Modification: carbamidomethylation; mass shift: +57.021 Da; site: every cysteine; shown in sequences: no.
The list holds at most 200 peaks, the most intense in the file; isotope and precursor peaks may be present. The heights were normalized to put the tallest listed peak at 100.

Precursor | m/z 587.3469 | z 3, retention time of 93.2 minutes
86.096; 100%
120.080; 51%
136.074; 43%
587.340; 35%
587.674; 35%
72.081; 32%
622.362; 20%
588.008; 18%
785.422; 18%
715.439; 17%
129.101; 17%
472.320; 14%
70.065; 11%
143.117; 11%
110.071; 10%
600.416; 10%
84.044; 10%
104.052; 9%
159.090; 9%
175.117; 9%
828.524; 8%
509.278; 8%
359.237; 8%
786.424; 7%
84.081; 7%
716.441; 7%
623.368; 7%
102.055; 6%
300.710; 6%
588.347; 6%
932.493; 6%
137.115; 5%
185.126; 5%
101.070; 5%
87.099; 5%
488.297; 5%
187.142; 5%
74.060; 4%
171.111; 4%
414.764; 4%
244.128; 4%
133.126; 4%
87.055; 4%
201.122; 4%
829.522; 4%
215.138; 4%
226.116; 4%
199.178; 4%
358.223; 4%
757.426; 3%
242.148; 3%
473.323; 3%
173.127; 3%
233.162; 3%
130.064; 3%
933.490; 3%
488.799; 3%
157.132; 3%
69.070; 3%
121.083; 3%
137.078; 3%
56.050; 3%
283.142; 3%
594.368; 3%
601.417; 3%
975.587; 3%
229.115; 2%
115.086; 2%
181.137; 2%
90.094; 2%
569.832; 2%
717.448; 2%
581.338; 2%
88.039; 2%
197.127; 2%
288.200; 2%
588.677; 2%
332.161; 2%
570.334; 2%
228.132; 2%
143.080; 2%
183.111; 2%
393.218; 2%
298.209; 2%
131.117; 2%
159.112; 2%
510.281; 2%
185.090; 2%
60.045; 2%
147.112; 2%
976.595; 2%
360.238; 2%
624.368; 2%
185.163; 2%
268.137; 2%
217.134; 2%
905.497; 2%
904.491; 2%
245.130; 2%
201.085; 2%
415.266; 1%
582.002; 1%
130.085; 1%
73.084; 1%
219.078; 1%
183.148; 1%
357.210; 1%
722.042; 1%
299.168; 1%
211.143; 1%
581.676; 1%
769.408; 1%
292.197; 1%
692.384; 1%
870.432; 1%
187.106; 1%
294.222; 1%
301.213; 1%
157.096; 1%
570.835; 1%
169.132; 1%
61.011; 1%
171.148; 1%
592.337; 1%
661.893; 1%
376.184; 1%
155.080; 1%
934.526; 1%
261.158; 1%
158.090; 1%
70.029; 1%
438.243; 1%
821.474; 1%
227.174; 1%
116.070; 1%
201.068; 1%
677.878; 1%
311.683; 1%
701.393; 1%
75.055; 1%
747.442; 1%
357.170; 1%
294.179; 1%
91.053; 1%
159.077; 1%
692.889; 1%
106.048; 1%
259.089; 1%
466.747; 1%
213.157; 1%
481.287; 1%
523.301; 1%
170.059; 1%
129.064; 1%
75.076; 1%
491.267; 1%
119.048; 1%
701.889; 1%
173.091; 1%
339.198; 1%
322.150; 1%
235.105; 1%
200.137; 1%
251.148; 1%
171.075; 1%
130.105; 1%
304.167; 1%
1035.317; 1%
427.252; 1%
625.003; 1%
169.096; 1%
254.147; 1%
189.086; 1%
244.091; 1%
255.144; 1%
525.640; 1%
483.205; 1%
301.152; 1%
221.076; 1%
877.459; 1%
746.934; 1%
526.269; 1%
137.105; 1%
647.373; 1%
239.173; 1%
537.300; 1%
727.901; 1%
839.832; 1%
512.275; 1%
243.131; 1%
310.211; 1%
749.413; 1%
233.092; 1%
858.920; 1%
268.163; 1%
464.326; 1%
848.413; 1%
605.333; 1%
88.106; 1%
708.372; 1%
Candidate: [Gln->pyro-Glu]-QRAVALYFIDKLALR - 99%
Modifications: cyclisation to pyroglutamate on the N-terminus; Matched intensity: 76%
Peak assignments:
175.12: y(1) +R
288.20: y(2) +L
359.24: y(3) +A
472.32: y(4) +L
600.42: y(5) +K
300.71: y(5)++
715.44: y(6) +D
358.22: y(6)++
828.52: y(7) +I
414.76: y(7)++
975.59: y(8) +F
488.30: y(8)++
569.83: y(9)++ +Y
661.89: y(11)++ +AL
746.93: y(13)++ +AV
268.14: b(2) +[Gln->pyro-Glu]-QR
438.24: b(4) +AV
509.28: b(5) +A
255.14: b(5)++
622.36: b(6) +L
311.68: b(6)++
785.42: b(7) +Y
393.22: b(7)++
932.49: b(8) +F
466.75: b(8)++
701.39: b(12)++
158.09: y(1)-NH3
292.20: y(5)-NH3++
322.15: b(3)-NH3
491.27: b(5)-H2O
605.33: b(6)-NH3
692.38: b(12)-H2O++
727.90: b(13)-H2O++
84.04: a(1)
481.29: a(5)
594.37: a(6)
757.43: a(7)
904.49: a(8)
581.34: prec-H2O+++
587.34: prec+++
143.12: internal AV-CO
157.13: internal AL-CO
171.11: internal AV
185.13: internal AL
201.12: internal ID-CO
229.12: internal ID
233.16: internal FI-CO
242.15: internal AVA
244.13: internal DK
261.16: internal FI
298.21: internal LAL
357.21: internal IDK
376.18: internal FID
537.30: internal LYFI
72.08: imm(V)
84.08: imm(K-NH3)
86.10: imm(L/I)
88.04: imm(D)
101.07: imm(Q)
120.08: imm(F)
136.07: imm(Y)
73.08: imm(V) M+1
87.10: imm(L/I) M+1
121.08: imm(F) M+1
137.08: imm(Y) M+1
245.13: internal DK M+1
301.21: y(5)++ M+1
360.24: y(3) M+1
415.27: y(7)++ M+1
473.32: y(4) M+1
488.80: y(8)++ M+1
510.28: b(5) M+1
570.33: y(9)++ M+1
570.84: y(9)++ M+2
581.68: prec-H2O+++ M+1
587.67: prec+++ M+1
588.01: prec+++ M+2
588.35: prec+++ M+3
601.42: y(5) M+1
623.37: b(6) M+1
624.37: b(6) M+2
692.89: b(12)-H2O++ M+1
701.89: b(12)++ M+1
716.44: y(6) M+1
717.45: y(6) M+2
747.44: y(13)++ M+1
786.42: b(7) M+1
829.52: y(7) M+1
905.50: a(8) M+1
933.49: b(8) M+1
976.60: y(8) M+1

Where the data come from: The specimen is from Homo sapiens. Experimental condition: strain: U2OS; material: cells; method: SILAC labelling, Q Exactive. Digested with trypsin. Which fragmentation method? HCD.